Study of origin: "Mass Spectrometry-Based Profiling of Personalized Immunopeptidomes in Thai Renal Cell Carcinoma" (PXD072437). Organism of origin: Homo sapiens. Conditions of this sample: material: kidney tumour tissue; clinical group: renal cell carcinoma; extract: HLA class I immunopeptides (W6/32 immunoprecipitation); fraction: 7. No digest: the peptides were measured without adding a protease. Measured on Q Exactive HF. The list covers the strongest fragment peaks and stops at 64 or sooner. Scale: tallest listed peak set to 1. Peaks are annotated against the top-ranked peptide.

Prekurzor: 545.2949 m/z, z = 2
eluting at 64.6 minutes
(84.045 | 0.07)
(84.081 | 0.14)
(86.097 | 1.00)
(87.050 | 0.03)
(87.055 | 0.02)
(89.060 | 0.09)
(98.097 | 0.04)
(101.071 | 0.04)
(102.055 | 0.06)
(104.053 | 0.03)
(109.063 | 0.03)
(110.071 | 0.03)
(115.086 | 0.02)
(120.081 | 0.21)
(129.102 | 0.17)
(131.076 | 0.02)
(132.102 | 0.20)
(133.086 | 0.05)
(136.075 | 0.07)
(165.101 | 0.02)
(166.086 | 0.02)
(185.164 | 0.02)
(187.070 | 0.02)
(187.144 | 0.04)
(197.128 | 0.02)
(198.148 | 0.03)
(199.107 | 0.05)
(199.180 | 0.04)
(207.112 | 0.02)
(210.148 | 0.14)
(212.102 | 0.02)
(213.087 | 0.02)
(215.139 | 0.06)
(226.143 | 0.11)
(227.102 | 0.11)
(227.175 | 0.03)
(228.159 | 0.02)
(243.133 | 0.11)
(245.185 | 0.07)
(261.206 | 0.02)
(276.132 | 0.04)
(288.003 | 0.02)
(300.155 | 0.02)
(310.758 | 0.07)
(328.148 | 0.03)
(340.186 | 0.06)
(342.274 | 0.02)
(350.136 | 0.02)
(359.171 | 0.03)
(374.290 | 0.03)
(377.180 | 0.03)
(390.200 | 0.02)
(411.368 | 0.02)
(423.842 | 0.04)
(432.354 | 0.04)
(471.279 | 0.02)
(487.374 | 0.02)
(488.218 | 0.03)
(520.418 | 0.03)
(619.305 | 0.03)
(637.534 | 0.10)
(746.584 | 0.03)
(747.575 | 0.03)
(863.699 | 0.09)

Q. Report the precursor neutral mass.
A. It comes to 1088.575 Da, via (m/z − 1.00728) × 2.

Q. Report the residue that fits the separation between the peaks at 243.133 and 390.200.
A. Taking the difference yields 147.067, in agreement with phenylalanine (F), residue mass 147.068.

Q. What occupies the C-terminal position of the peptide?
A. Residue: leucine or isoleucine (L/I).

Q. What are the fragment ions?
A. {"84.045": "immonium E-H2O", "86.097": "immonium L/I", "101.071": "immonium Q", "102.055": "immonium E", "120.081": "immonium F", "132.102": "y1", "199.107": "internal TP", "215.139": "a2", "227.102": "internal PE", "227.175": "y2-H2O", "243.133": "b2", "245.185": "y2", "276.132": "internal FQ", "328.148": "internal TPE", "340.186": "internal PEL", "359.171": "internal FQT-H2O", "377.180": "internal FQT", "390.200": "b3", "471.279": "y4", "619.305": "b5"}

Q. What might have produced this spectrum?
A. LEFQTPELL
Reliability: 95%

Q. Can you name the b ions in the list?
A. b2, b3 and b5.

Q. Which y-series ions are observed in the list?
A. y1, y2 and y4.

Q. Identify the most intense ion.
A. m/z 86.097 corresponds to immonium L/I, i.e. the immonium ion of leucine or isoleucine.